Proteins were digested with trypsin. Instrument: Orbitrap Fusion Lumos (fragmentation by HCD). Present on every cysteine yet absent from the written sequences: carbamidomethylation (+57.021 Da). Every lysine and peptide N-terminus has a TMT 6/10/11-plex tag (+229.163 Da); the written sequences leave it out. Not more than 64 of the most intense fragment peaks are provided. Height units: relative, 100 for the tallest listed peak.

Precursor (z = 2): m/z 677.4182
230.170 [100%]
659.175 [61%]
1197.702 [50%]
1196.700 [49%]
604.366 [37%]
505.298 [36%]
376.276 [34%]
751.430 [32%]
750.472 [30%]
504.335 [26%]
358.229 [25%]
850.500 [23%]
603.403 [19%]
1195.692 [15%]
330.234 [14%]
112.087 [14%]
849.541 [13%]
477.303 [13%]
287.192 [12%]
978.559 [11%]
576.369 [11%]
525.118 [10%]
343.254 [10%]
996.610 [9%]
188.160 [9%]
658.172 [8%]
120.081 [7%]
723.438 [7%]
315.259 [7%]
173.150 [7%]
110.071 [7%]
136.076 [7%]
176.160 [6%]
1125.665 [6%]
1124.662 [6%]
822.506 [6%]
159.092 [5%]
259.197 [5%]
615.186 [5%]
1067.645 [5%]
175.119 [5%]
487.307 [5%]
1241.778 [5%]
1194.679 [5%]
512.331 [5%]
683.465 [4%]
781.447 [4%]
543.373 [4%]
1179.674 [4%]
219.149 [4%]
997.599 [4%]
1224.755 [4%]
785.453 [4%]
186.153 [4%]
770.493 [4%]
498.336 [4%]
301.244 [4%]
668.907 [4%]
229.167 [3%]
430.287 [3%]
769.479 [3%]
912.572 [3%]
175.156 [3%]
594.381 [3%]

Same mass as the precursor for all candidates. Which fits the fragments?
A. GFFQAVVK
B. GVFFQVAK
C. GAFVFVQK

Choice C (GAFVFVQK). Count of matched b and y ions: 4 for A, 4 for B and 14 for C.

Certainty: 99%
Identified fragments:
230.170 → cleaved tag
604.366 → b4
505.298 → b3
376.276 → y1
751.430 → b5
750.472 → y4
504.335 → y2
358.229 → b2
850.500 → b6
603.403 → y3
330.234 → a2
849.541 → y5
477.303 → a3
287.192 → b1
978.559 → b7
576.369 → a4
996.610 → y6
120.081 → immonium F
723.438 → a5
822.506 → a6
259.197 → a1
1067.645 → y7
487.307 → y2-17
997.599 → y6 13C
668.907 → prec-17(2+)